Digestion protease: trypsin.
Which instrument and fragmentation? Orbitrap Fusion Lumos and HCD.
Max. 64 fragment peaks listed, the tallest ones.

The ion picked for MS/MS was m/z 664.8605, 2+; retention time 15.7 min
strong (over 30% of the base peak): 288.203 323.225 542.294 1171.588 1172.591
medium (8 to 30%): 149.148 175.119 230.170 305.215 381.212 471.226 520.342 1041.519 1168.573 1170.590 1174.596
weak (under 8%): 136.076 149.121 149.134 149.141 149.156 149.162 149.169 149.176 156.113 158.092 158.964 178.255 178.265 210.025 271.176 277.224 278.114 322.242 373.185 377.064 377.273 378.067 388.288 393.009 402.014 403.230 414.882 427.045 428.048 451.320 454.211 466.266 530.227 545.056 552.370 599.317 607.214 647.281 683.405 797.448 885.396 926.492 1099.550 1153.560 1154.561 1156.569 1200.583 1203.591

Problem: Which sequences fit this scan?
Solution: {"SK[+304.2071]YNEDIR": "firm, 99%"}

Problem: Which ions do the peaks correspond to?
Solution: [(288.203, "y2"), (1041.519, "b6"), (175.119, "y1"), (305.215, "cleaved tag"), (520.342, "b2"), (797.448, "b4"), (271.176, "y2-NH3"), (403.230, "y3"), (136.076, "immonium Y"), (158.092, "y1-NH3"), (926.492, "b5"), (683.405, "b3")]

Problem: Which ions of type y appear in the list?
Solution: y1, y2 and y3.

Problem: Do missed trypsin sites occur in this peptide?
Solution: 1 altogether: after K2.

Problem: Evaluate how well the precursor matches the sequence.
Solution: Calc. m/z 664.8601, error +0.6 ppm.